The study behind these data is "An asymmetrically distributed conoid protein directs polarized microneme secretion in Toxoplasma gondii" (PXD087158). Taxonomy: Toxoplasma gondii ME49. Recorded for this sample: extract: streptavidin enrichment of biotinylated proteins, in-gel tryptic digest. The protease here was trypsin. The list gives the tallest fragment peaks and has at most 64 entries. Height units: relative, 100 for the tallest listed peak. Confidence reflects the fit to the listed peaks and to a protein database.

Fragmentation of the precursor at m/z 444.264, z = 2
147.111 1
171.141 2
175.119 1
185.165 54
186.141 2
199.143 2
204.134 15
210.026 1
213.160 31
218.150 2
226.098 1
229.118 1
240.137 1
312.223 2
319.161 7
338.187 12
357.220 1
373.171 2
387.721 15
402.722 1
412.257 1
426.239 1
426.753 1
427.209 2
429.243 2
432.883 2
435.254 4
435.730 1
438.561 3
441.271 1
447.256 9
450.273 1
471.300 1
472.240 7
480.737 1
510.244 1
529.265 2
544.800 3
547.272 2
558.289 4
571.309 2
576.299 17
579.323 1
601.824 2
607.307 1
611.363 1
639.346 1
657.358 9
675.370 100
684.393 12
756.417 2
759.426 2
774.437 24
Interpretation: IVVEKDGK
Reliability: 99%
Could also be: none close
Modifications: none | Chemical formula: C39H70N10O13 | Calculated mass: 886.5124 Da | Matched intensity: 86% | Bonds covered: 7 of 7 | Measured neutral mass: 886.513 Da
Marked peaks: 147.11 = y(1)+ | 204.13 = y(2)+ | 319.16 = y(3)+ | 447.26 = y(4)+ | 576.30 = y(5)+ | 675.37 = y(6)+ | 338.19 = y(6)++ | 774.44 = y(7)+ | 387.72 = y(7)++ | 213.16 = b(2)+ | 441.27 = b(4)+ | 684.39 = b(6)+ | 429.24 = y(4)-H2O+ | 558.29 = y(5)-H2O+ | 657.36 = y(6)-H2O+ | 185.17 = a(2)+ | 435.25 = precursor-H2O++ | 199.14 = internal VV | 229.12 = internal VE | 373.17 = internal EKD | 472.24 = internal VEKD